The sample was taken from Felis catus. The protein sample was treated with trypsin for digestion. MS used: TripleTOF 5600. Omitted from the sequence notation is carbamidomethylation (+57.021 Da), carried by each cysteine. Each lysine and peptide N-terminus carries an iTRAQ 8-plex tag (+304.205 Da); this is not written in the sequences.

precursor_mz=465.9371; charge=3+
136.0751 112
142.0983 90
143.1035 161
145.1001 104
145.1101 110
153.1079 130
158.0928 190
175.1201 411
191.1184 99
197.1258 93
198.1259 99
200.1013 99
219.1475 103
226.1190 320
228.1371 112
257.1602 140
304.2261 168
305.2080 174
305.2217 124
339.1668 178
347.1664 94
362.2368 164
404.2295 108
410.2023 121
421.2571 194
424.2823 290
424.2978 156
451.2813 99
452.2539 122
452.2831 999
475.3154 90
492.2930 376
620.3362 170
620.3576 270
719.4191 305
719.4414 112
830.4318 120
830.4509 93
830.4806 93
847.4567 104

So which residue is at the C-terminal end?
Arginine (R).

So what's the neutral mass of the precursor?
The expression (m/z − 1.00728) × 3 evaluates to 1394.789 Da.

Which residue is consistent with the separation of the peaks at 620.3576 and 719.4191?
The gap is 99.0615, which matches valine (V), residue mass 99.0684.

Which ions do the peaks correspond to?
175.1201 y(1)+ +R
421.2571 y(3)+ +FV
492.2930 y(4)+ +A
620.3576 y(5)+ +Q
719.4191 y(6)+ +V
452.2831 b(1)+ +F
158.0928 y(1)-NH3+
257.1602 y(2)-NH3+
404.2295 y(3)-NH3+
830.4509 y(7)-NH3+
424.2823 a(1)+
198.1259 internal PQ-CO
226.1190 internal PQ
228.1371 internal QV

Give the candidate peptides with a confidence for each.
1) FPQVQAFVR, 99%

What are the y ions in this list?
y1, y3, y4, y5 and y6.